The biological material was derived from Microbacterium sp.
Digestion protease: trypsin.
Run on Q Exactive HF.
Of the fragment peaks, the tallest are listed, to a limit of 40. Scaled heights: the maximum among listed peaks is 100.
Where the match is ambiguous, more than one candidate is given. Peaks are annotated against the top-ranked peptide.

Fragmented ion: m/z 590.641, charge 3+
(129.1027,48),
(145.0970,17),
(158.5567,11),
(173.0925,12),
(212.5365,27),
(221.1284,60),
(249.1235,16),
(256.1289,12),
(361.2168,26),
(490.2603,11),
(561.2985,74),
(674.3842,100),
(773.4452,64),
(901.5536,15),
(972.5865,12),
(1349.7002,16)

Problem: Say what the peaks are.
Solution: y3 361.2168, y4 490.2603, y5 561.2985, y6 674.3842, y7 773.4452, y8 901.5536, y9 972.5865, y12 1349.7002, b2 173.0925, b3-H2O 256.1289, a2 145.0970, internal TF-CO 221.1284, internal TF 249.1235

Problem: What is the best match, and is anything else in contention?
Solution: ATTFFDDAKVIAEVSR [very high]

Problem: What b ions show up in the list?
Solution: b2.

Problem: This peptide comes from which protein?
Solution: Pyridoxal 5'-phosphate synthase subunit PdxS (pdxS, A0AAD3X558, Microbacterium maritypicum), residues 257 to 272.

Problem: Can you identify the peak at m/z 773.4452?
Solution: m/z 773.4452 is assigned as y7, that is, the last 7 residues (VIAEVSR), charge 1+.